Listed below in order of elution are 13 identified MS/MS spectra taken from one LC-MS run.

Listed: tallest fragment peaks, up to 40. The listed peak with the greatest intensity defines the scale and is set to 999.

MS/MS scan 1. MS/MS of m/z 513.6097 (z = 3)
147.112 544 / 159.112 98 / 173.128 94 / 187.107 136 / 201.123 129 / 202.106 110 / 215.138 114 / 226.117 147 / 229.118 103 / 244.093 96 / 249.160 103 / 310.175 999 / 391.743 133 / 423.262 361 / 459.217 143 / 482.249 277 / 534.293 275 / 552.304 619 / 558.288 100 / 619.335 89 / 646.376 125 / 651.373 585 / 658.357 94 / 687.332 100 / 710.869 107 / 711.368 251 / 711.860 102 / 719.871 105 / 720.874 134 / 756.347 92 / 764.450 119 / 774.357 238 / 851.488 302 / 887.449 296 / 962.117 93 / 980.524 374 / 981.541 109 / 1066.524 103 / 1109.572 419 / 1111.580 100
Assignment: VSNKEESLVEIYK with an M+1 precursor
Assignment confidence: firm
Bonds covered: 12 of 12
Neutral mass: 1537.807 Da (M+1 peak)
Peak annotations:
- 310.175: y2
- 552.304: y4
- 651.373: y5
- 147.112: y1
- 1109.572: y9
- 980.524: y8
- 423.262: y3
- 851.488: y7
- 887.449: b8
- 482.249: y8-NH3 2+
- 534.293: y4-H2O
- 711.368: y12-NH3 2+
- 774.357: b7
- 459.217: internal SNKE
- 187.107: b2
- 201.123: internal SL
- 764.450: y6
- 710.869: y12-H2O 2+
- 719.871: y12 2+
- 229.118: internal VE
- 558.288: b5
- 687.332: b6
- 159.112: a2
- 173.128: internal SL-CO
- 756.347: b7-H2O
- 619.335: y10 2+

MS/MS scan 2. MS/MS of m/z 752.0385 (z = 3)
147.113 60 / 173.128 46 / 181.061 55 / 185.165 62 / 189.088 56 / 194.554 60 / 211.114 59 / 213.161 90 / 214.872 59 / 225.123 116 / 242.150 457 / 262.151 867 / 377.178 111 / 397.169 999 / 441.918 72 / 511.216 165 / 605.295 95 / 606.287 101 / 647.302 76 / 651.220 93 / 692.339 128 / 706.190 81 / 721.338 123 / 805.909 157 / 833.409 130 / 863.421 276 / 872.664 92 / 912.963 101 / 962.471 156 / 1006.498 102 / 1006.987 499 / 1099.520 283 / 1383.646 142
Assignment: LQSTVDNLGVQHENISAAN(deam)SR
Assignment confidence: firm
Bonds covered: 11 of 20
Neutral mass: 2253.094 Da
Peak annotations:
- 262.151: y2
- 1006.987: y19 2+
- 242.150: b2
- 1099.520: y10
- 863.421: y16 2+
- 805.909: y15 2+
- 962.471: y9
- 1383.646: y13
- 833.409: y8
- 692.339: y13 2+
- 225.123: b2-NH3
- 377.178: y3
- 606.287: y6
- 912.963: y17 2+
- 605.295: y11-H2O 2+
- 189.088: internal ST

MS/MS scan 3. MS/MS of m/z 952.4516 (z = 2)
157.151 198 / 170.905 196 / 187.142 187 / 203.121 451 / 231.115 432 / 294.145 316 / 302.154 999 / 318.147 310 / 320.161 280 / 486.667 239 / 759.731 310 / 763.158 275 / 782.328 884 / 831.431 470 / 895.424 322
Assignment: MVAFTASSNVLGTNTDM(ox)K with an M+1 precursor
Assignment confidence: good
Bonds covered: 5 of 17
Neutral mass: 1902.889 Da (M+1 peak)
Peak annotations:
- 302.154: b3
- 782.328: y7
- 203.121: a2
- 231.115: b2
- 895.424: y8
- 294.145: y2
- 320.161: internal AFT

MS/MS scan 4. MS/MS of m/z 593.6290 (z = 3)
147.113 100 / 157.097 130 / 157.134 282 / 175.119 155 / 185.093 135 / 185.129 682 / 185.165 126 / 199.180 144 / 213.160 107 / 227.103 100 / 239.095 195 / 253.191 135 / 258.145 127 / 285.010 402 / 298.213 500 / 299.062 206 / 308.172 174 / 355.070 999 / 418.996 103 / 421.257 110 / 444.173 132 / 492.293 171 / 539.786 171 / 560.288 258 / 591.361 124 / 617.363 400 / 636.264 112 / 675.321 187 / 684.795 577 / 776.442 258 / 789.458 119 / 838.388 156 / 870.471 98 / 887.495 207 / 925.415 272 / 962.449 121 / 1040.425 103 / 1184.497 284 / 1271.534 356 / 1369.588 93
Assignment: LALLPSGSDSYDTFHR
Assignment confidence: firm
Bonds covered: 10 of 15
Neutral mass: 1777.865 Da
Peak annotations:
- 185.129: b2
- 684.795: y12 2+
- 298.213: b3
- 1271.534: y11
- 1184.497: y10
- 157.134: a2
- 925.415: y7
- 560.288: y4
- 675.321: y5
- 838.388: y6
- 175.119: y1
- 185.093: internal PS
- 444.173: internal PSGSD
- 157.097: internal PS-CO
- 636.264: y11 2+

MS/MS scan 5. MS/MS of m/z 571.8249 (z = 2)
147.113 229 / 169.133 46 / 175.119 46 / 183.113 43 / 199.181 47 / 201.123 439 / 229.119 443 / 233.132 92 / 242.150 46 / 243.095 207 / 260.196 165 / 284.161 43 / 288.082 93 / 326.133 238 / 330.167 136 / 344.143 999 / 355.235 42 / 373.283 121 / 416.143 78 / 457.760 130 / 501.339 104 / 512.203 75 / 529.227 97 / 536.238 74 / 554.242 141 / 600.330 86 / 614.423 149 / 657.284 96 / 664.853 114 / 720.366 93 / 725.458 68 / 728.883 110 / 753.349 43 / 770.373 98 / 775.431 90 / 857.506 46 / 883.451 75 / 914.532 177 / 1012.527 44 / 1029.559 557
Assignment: LN(deam)GDQLQILK
Assignment confidence: firm
Bonds covered: 8 of 9
Neutral mass: 1141.635 Da
Peak annotations:
- 1029.559: y9
- 229.119: b2
- 201.123: a2
- 147.113: y1
- 914.532: y8
- 260.196: y2
- 614.423: y5
- 373.283: y3
- 501.339: y4
- 770.373: b7
- 529.227: b5
- 288.082: internal N(deam)GD
- 416.143: internal N(deam)GDQ
- 512.203: b5-NH3
- 883.451: b8
- 725.458: y6-NH3
- 857.506: y7
- 242.150: internal QL
- 1012.527: y9-NH3
- 753.349: b7-NH3
- 355.235: internal LQI

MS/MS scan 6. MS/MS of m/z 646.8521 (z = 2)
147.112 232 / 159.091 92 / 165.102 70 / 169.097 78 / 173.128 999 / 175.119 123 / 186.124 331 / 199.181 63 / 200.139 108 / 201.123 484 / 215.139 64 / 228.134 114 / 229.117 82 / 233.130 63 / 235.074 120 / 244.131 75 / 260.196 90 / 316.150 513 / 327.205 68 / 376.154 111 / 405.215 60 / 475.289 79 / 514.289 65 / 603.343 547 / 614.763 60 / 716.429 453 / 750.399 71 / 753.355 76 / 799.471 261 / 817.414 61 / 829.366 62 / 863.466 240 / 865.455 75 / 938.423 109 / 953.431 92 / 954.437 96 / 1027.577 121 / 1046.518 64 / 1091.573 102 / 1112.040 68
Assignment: SLDLM(ox)LGATNLK with an M+1 precursor
Assignment confidence: firm
Bonds covered: 8 of 11
Neutral mass: 1291.690 Da (M+1 peak)
Peak annotations:
- 173.128: a2
- 603.343: y6
- 316.150: b3
- 201.123: b2
- 716.429: y7
- 799.471: y8-CH4SO
- 863.466: y8
- 147.112: y1
- 1027.577: y10-CH4SO
- 228.134: internal NL
- 376.154: internal DLM(ox)
- 200.139: internal NL-CO
- 1091.573: y10
- 260.196: y2
- 229.117: internal LD
- 475.289: y4
- 817.414: b8

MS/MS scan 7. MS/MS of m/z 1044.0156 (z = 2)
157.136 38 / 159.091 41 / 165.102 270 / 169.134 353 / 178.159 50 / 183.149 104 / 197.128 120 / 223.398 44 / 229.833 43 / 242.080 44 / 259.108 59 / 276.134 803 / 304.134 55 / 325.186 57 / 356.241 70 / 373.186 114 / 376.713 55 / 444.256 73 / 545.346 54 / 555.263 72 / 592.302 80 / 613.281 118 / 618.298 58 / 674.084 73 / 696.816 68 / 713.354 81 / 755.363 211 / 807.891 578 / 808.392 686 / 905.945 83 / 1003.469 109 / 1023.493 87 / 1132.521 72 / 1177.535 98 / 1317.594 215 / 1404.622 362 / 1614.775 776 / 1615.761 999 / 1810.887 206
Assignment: FQPVPLSGQETFYTADSAK with an M+1 precursor
Assignment confidence: firm
Bonds covered: 9 of 18
Neutral mass: 2086.017 Da (M+1 peak)
Peak annotations:
- 276.134: b2
- 1614.775: y15
- 808.392: y15 2+ isotope
- 807.891: y15 2+
- 1404.622: y13
- 169.134: internal PV-CO
- 1317.594: y12
- 755.363: y7
- 1810.887: y17
- 197.128: internal PV
- 373.186: b3
- 1003.469: y9
- 905.945: y17 2+
- 592.302: y6
- 1132.521: y10
- 259.108: b2-NH3
- 325.186: internal QPV

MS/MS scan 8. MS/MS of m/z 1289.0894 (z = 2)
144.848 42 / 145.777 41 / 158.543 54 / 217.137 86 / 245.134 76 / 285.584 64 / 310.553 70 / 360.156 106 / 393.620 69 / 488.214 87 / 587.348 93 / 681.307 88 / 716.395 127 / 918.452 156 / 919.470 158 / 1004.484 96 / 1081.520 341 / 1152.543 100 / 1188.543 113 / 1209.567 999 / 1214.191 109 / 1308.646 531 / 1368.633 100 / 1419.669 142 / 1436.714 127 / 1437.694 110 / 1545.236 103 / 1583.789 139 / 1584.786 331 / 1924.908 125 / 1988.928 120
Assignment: MLDGTAGAM(ox)EFQVGAYSDENNVIK with an M+1 precursor
Assignment confidence: good
Bonds covered: 11 of 23
Neutral mass: 2576.164 Da (M+1 peak)
Peak annotations:
- 1209.567: y11
- 1308.646: y12
- 1081.520: y9
- 1584.786: y14 isotope
- 918.452: y8
- 1419.669: y13-NH3
- 1583.789: y14
- 716.395: y6
- 1436.714: y13
- 360.156: b3
- 1152.543: y10
- 587.348: y5
- 217.137: a2
- 245.134: b2

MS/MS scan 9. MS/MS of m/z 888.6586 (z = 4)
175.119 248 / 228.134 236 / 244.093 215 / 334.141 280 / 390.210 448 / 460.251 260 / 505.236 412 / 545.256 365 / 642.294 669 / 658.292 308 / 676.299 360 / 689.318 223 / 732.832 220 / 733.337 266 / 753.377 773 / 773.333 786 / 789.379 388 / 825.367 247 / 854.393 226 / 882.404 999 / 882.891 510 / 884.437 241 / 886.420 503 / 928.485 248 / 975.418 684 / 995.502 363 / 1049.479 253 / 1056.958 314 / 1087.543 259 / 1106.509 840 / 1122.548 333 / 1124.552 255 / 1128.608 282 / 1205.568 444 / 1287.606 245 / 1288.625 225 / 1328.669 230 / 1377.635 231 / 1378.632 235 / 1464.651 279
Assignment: TGDTGLMILNATTFYGEGGGQSGDVGYIMHDTNR with an M+3 precursor
Assignment confidence: firm
Bonds covered: 19 of 33
Neutral mass: 3550.605 Da (M+3 peak)
Peak annotations:
- 882.404: y17 2+
- 1106.509: y9
- 773.333: y6
- 975.418: y19 2+
- 642.294: y5
- 886.420: y7
- 390.210: y3
- 1205.568: y10
- 505.236: y4
- 789.379: b8
- 545.256: b6
- 676.299: b7
- 1056.958: y20 2+
- 658.292: b7-H2O
- 1464.651: y13
- 733.337: y13 2+ isotope
- 1087.543: b11
- 1049.479: y8
- 175.119: y1
- 825.367: y15 2+
- 884.437: b9-H2O
- 228.134: internal LN
- 1378.632: y12 isotope
- 1377.635: y12
- 689.318: y12 2+
- 732.832: y13 2+
- 244.093: internal GEG

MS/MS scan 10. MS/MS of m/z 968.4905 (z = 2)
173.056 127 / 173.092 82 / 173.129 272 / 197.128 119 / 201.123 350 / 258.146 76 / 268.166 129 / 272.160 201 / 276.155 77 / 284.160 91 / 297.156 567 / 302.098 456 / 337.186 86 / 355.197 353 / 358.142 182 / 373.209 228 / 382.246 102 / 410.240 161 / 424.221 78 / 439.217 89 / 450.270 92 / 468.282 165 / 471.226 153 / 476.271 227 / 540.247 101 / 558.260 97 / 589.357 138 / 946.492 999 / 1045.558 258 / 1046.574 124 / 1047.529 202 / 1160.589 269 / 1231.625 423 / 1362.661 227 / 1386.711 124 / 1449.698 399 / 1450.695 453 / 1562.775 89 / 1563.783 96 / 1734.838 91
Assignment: SLATLSMADVPMELSLEK with an M+1 precursor
Assignment confidence: good
Bonds covered: 12 of 17
Neutral mass: 1934.966 Da (M+1 peak)
Peak annotations:
- 946.492: y8
- 1450.695: y13 isotope
- 1231.625: y11
- 1449.698: y13
- 355.197: b4-H2O
- 201.123: b2
- 173.129: a2
- 1160.589: y10
- 1045.558: y9
- 373.209: b4
- 476.271: y4
- 1362.661: y12
- 272.160: b3
- 358.142: internal PME
- 468.282: b5-H2O
- 471.226: internal PMEL
- 589.357: y5
- 197.128: internal VP
- 558.260: internal PMELS
- 1563.783: y14 isotope
- 1562.775: y14
- 173.092: internal AT
- 276.155: y2
- 258.146: y2-H2O

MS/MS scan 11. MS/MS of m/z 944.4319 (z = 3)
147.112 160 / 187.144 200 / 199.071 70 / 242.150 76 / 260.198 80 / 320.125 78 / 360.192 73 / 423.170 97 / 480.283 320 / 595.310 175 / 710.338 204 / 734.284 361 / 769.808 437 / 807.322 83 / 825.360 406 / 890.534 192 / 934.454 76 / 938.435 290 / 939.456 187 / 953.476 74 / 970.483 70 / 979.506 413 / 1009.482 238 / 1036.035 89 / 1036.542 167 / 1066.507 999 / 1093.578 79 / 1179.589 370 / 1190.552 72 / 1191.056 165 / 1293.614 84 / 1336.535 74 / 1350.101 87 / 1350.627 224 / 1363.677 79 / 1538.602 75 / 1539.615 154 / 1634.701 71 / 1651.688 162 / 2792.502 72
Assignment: MN(deam)GFSEEEERAADALIGAIDDDGYIK with an M+1 precursor
Assignment confidence: good
Bonds covered: 15 of 25
Neutral mass: 2830.274 Da (M+1 peak)
Peak annotations:
- 1066.507: y10
- 769.808: b14 2+
- 825.360: y7
- 1179.589: y11
- 734.284: b13 2+
- 480.283: y4
- 938.435: y8
- 1009.482: y9
- 710.338: y6
- 595.310: y5
- 1191.056: y22 2+ isotope
- 1651.688: b15
- 147.112: y1
- 1539.615: b14 isotope
- 1350.101: y25 2+
- 260.198: y2
- 320.125: internal N(deam)GF
- 242.150: internal IGA
- 1538.602: b14
- 953.476: y18 2+
- 1190.552: y22 2+

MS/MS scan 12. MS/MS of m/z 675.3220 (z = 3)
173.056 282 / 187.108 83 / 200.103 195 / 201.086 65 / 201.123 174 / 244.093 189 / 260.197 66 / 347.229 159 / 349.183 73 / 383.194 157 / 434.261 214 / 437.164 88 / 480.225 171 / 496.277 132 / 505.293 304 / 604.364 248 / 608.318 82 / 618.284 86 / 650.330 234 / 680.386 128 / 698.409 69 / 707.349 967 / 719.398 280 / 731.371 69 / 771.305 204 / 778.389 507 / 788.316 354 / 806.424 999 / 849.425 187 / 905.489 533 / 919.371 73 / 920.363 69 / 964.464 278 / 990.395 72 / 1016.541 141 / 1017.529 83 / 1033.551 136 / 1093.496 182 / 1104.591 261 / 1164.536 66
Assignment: DGAGMENLMAQVSDVASSLK with an M+1 precursor
Assignment confidence: firm
Bonds covered: 13 of 19
Neutral mass: 2022.944 Da (M+1 peak)
Peak annotations:
- 806.424: y8
- 905.489: y9
- 788.316: b8
- 505.293: y5
- 173.056: b2
- 719.398: y7
- 1104.591: y11
- 604.364: y6
- 434.261: y4
- 771.305: b8-NH3
- 200.103: internal AQ
- 244.093: b3
- 201.123: internal SL
- 347.229: y3
- 1033.551: y10
- 187.108: internal VS
- 919.371: b9
- 990.395: b10
- 260.197: y2

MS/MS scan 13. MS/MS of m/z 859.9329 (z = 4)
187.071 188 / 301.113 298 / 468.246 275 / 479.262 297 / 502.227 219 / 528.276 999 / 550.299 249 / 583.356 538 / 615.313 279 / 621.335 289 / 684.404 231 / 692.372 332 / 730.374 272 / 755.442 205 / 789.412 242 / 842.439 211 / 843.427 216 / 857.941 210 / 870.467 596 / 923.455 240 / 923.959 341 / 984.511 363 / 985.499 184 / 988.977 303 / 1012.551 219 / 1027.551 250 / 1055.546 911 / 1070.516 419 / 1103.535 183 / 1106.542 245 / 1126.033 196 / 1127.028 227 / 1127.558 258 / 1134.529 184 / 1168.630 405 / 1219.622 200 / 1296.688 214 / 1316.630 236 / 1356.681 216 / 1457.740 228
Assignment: RIEAITADNALQYMMSAVTHLDDALAAAGFQK with an M+1 precursor
Assignment confidence: firm
Bonds covered: 19 of 31
Neutral mass: 3435.702 Da (M+1 peak)
Peak annotations:
- 528.276: b10 2+
- 1055.546: b10
- 870.467: b8
- 583.356: b5
- 1070.516: y20 2+
- 1168.630: b11
- 984.511: b9
- 923.959: y18 2+ isotope
- 692.372: y7
- 988.977: y19 2+
- 301.113: internal ADN
- 479.262: y4
- 621.335: y6
- 730.374: b13 2+
- 1027.551: a10
- 550.299: y5
- 1106.542: y11
- 923.455: y18 2+
- 684.404: b6
- 1457.740: y14
- 1356.681: y13
- 1296.688: b12
- 857.941: y17 2+
- 755.442: b7
- 1219.622: y12
- 1126.033: y21-NH3 2+
- 187.071: internal AD
- 1134.529: y21 2+

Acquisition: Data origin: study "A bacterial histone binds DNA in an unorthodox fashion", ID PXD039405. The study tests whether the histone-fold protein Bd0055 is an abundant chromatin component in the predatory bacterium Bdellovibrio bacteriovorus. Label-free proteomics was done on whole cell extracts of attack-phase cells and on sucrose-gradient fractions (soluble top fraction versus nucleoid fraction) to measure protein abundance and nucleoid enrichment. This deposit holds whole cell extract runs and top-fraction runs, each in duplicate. The sample: organism: Bdellovibrio bacteriovorus; material: cells; extract: whole cell extract; method: Q Exactive, HCD, 120 min gradient. Proteins were proteolysed with trypsin. The data were collected using HCD fragmentation.